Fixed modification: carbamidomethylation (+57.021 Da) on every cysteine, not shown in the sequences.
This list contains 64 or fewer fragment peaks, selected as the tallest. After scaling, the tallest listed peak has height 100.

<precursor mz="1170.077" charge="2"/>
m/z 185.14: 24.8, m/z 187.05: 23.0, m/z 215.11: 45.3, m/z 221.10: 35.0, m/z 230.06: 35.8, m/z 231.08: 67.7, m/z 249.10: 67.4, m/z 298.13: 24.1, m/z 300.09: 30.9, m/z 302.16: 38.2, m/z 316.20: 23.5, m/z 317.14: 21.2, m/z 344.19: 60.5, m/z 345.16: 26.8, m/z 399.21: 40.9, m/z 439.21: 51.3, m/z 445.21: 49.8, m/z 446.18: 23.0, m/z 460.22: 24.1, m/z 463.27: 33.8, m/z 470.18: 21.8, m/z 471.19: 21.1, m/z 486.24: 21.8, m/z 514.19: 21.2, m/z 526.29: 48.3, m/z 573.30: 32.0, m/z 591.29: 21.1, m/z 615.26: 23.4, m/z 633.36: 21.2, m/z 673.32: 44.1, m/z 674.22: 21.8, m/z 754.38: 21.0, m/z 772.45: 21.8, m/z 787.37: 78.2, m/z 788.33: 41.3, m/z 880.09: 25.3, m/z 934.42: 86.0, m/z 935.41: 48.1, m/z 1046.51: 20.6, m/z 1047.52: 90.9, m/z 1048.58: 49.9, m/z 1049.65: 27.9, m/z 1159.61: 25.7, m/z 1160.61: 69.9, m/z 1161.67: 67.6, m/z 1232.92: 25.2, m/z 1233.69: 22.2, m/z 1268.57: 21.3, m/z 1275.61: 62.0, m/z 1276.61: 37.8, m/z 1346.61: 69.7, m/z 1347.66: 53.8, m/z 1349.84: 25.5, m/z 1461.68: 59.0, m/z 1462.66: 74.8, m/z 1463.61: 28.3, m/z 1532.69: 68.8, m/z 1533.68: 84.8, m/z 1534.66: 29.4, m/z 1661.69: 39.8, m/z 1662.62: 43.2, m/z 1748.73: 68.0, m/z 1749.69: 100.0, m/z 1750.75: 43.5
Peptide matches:
#1 FTLTQSEADADILFNFSHFK[Label:13C(6)15N(2)]: 99%
Modifications: a heavy SILAC label on K20; Molecular formula: C102[13C]6H155N23[15N]2O33; Theoretical neutral mass: 2338.1361 Da; Matched intensity: 58%; Source protein: Tubulin--tyrosine ligase-like protein 12 (TTLL12, Q14166); Protein positions: 323-342; Residues the ladder does not order: F1-T2, L3-T4, F19-K20
Peak identities:
302.16: y2 +FK[Label:13C(6)15N(2)]
439.21: y3 +H
526.29: y4 +S
673.32: y5 +F
787.37: y6 +N
934.42: y7 +F
1047.52: y8 +L
1160.61: y9 +I
1275.61: y10 +D
1346.61: y11 +A
1461.68: y12 +D
1532.69: y13 +A
1661.69: y14 +E
1748.73: y15 +S
249.10: b2 +FT
463.27: b4 +LT
591.29: b5 +Q
231.08: b2-H2O
344.19: b3-H2O
445.21: b4-H2O
573.30: b5-H2O
221.10: a2
1046.51: b10-H2O or y18 2+
674.22: y5 isotope
788.33: y6 isotope
935.41: y7 isotope
1048.58: y8 isotope
1276.61: y10 isotope
1347.66: y11 isotope
1662.62: y14 isotope

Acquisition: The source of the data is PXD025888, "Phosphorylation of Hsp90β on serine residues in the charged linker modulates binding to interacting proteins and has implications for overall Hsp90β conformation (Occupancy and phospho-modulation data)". The sample analysed here came from Homo sapiens. Instrument used: Orbitrap Fusion. Fragment masses are of low resolution, good to about 0.5 m/z.